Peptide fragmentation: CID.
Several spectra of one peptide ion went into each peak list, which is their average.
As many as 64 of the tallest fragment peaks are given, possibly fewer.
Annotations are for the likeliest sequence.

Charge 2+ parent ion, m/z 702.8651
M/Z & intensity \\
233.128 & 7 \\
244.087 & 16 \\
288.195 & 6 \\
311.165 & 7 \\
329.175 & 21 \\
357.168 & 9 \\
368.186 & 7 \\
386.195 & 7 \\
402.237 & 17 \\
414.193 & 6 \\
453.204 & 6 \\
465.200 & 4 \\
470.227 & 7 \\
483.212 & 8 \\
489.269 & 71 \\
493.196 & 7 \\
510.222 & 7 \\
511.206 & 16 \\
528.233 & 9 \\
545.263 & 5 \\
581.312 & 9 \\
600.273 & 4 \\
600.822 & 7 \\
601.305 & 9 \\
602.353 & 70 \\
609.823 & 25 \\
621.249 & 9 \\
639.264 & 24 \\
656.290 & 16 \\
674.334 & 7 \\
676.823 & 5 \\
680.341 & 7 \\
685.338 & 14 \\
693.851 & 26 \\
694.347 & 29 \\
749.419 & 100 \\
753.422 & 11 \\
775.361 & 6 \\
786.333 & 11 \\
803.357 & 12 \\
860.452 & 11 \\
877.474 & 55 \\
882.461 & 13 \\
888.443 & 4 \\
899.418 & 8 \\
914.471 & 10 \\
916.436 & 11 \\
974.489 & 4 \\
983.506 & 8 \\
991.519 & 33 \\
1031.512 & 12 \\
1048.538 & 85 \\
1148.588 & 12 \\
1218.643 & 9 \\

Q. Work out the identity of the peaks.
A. b3 244.09 | y2 288.20 | a4 329.18 | b4 357.17 | a5 386.20 | y3 402.24 | b5 414.19 | y4 489.27 | b6-H2O 510.22 | b6-NH3 511.21 | b6 528.23 | y10²⁺ 581.31 | y11-H2O²⁺ 600.82 | y11-NH3²⁺ 601.31 | y5 602.35 | y11²⁺ 609.82 | b7-NH3 639.26 | b7 656.29 | y12²⁺ 674.33 | prec-H2O²⁺ 693.85 | prec-NH3²⁺ 694.35 | y6 749.42 | a8 775.36 | b8-NH3 786.33 | b8 803.36 | y7-NH3 860.45 | y7 877.47 | a9 888.44 | b9-NH3 899.42 | b9 916.44 | y8-NH3 974.49 | y8 991.52 | y9-NH3 1031.51 | y9 1048.54 | y11 1218.64

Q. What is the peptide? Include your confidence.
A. GEGLGNQFLSNIR
Match probability: 99%

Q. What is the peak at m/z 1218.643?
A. m/z: 1218.643 | Ion: y11 | Description: the last 11 residues (GLGNQFLSNIR), charge 1+

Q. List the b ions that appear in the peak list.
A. b3, b4, b5, b6, b7, b8 and b9.

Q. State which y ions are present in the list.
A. y2, y3, y4, y5, y6, y7, y8, y9, y10, y11 and y12.